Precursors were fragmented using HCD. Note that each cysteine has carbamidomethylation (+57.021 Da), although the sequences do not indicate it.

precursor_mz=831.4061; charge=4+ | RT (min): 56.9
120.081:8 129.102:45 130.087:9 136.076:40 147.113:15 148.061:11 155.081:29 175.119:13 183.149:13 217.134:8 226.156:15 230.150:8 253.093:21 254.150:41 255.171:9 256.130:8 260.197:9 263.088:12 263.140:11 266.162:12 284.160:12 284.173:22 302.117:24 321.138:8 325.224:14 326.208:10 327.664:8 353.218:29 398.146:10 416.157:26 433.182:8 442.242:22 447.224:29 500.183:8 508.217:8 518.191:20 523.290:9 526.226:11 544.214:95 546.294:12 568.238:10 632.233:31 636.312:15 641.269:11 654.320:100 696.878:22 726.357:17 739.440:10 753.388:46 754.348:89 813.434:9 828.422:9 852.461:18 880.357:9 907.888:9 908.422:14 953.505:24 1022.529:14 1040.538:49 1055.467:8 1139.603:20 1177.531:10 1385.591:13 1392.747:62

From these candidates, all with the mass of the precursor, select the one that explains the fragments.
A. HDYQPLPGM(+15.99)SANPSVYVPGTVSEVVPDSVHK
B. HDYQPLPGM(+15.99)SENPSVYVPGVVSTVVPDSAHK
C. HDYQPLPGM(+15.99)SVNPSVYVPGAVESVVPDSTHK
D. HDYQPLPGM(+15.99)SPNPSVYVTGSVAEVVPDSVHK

HDYQPLPGM(+15.99)SENPSVYVPGVVSTVVPDSAHK, listed as B. Per candidate, the matched b and y ions number 10 for A, 21 for B, 10 for C and 10 for D.

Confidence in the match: secure
Peak identities:
mz,ion
654.320,y6
544.214,b4
754.348,b6
1392.747,y14
1040.538,y10
753.388,y7
129.102,y1-H2O
254.150,int VPG
136.076,immonium Y
632.233,int PGM(+15.99)SEN
447.224,int PSVY
155.081,int PG
353.218,int VPGV
416.157,b3
302.117,int PGM(+15.99)
953.505,y9
284.173,y2
442.242,y4
696.878,y14^2
253.093,b2
518.191,int PGM(+15.99)SE
1139.603,y11
852.461,y8
726.357,a6
636.312,y6-H2O
147.113,y1
1022.529,y10-H2O
908.422,b8
1385.591,b12
266.162,y2-H2O
546.294,int PSVYV
284.160,int PSV
263.140,int VY
641.269,b5
398.146,b3-H2O
907.888,b16-NH3^2
130.087,y1-NH3
508.217,int PDSAH
327.664,y6^2
1055.467,b9
321.138,b5^2